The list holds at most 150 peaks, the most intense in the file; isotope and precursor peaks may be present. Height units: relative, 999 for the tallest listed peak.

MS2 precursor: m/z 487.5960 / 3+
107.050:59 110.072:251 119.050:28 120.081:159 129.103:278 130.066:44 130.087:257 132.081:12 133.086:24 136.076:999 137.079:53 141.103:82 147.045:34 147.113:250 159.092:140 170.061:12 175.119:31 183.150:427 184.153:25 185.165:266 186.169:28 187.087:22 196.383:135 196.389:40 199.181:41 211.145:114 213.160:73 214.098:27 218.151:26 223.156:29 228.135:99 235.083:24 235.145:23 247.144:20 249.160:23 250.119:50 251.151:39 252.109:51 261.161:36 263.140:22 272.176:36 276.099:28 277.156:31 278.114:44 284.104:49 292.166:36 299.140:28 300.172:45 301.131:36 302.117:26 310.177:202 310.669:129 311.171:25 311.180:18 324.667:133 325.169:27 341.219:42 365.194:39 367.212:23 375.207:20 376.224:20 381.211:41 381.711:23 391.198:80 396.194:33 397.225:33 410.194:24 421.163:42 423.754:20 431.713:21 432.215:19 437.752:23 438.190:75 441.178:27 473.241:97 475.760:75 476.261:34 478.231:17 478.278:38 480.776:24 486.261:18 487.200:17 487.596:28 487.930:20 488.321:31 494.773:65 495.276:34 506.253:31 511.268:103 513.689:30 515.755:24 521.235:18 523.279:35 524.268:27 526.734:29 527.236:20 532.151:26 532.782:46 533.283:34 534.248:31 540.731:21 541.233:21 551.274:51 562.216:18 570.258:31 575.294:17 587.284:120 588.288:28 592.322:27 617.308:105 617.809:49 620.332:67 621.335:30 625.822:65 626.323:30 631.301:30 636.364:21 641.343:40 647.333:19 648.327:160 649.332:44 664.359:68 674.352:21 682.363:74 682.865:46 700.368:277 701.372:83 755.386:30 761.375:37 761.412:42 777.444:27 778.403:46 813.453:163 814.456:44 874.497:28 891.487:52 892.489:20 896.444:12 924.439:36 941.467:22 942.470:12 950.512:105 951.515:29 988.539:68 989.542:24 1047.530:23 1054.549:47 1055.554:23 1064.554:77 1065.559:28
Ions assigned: y1 +K 147.113; y2 +Y 310.177; y3 +Y 473.241; y4 +N 587.284; y5 +L 700.368; y6 +L 813.453; y7 +H 950.512; y7^2+ 475.760; y8 +N 1064.554; y8^2+ 532.782; y9^2+ +W 625.822; y10^2+ +L 682.363; b2 +PL 211.145; b3 +W 397.225; b4 +N 511.268; b5 +H 648.327; b5^2+ 324.667; b6 +L 761.412; b6^2+ 381.211; b7 +L 874.497; b7^2+ 437.752; b8 +N 988.539; b8^2+ 494.773; y1-H2O 129.103; y1-NH3 130.087; y2-H2O 292.166; y4-NH3 570.258; y8-NH3 1047.530; y8-NH3^2+ 524.268; y9-NH3^2+ 617.308; b5-NH3 631.301; a2 183.150; a5 620.332; p^3+ 487.596; internal HL-CO 223.156; internal LN 228.135; internal NY-CO 250.119; internal HL 251.151; internal NH 252.109; internal LW-CO 272.176; internal NY 278.114; internal LW 300.172; internal WN 301.131; internal LLN 341.219; internal NHL 365.194; internal LNY 391.198; internal WNH 438.190; internal NYY 441.178; internal NHLL 478.278; internal LWNH 551.274; imm(H) 110.072; imm(Y) 136.076; imm(W) 159.092; imm(Y) isotope 137.079; a2 isotope 184.153; y2 isotope 311.180; b5^2+ isotope 325.169; b6^2+ isotope 381.711; y7^2+ isotope 476.261; p^3+ isotope 487.930; b8^2+ isotope 495.276; y8^2+ isotope 533.283; y4 isotope 588.288; y9-NH3^2+ isotope 617.809; a5 isotope 621.335; y9^2+ isotope 626.323; b5 isotope 649.332; y10^2+ isotope 682.865; y5 isotope 701.372; y6 isotope 814.456; y7 isotope 951.515; b8 isotope 989.542; y8 isotope 1065.559
Potential peptides:
1) PLWNHLLNYYK 99%
Modifications: none
Theoretical neutral mass: 1459.7612 Da
Mass error: +3.4 ppm
Bond coverage: 10 of 10

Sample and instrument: Sample origin: Homo sapiens. Sample conditions: strain: HEK293; material: cells; fraction: 14. The experiment used HCD for fragmentation.